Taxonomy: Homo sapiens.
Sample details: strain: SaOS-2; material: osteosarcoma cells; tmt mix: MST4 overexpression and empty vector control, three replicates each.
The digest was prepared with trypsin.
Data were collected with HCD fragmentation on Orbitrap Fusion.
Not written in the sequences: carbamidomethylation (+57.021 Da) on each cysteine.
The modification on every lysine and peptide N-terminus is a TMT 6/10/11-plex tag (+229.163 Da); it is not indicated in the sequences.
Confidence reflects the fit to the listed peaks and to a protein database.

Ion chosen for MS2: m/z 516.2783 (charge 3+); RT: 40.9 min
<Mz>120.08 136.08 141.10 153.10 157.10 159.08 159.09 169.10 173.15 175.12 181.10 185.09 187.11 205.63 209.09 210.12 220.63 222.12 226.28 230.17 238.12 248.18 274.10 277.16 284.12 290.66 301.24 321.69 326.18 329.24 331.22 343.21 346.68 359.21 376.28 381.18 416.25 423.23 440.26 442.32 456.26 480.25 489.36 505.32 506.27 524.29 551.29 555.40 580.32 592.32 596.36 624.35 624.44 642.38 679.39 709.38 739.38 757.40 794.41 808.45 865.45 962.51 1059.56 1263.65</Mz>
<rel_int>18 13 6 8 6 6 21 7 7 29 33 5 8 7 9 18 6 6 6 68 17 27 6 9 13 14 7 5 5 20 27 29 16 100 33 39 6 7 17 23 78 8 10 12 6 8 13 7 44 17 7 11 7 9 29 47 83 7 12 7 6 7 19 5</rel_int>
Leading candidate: EPPADVWT(-18.01)PPAR (90%)
Modifications: dehydration on T8; Matched intensity: 57%; Backbone bonds with an ion: 8 of 11; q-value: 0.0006; From protein: E3 ubiquitin/ISG15 ligase TRIM25 (TRIM25, Q14258); Location: 84-95; Observed mass: 1545.813 Da
Fragment assignments: 359.21 [b1] | 739.38 [b5] | 456.26 [b2] | 230.17 [tag ion] | 709.38 [y6] | 381.18 [internal-PPAD] | 181.10 [internal-T(-18.01)P] | 175.12 [y1] | 343.21 [y3] | 331.22 [a1] | 159.09 [immonium W] | 440.26 [y4] | 346.68 [y6-17^2] | 284.12 [internal-PAD] | 624.35 [b4] | 153.10 [internal-T(-18.01)P-28] | 169.10 [internal-PA] | 423.23 [y4-17] | 808.45 [y7] | 596.36 [a4] | 141.10 [internal-PA-28] | 506.27 [y5-17] | 220.63 [y4^2] | 326.18 [y3-17]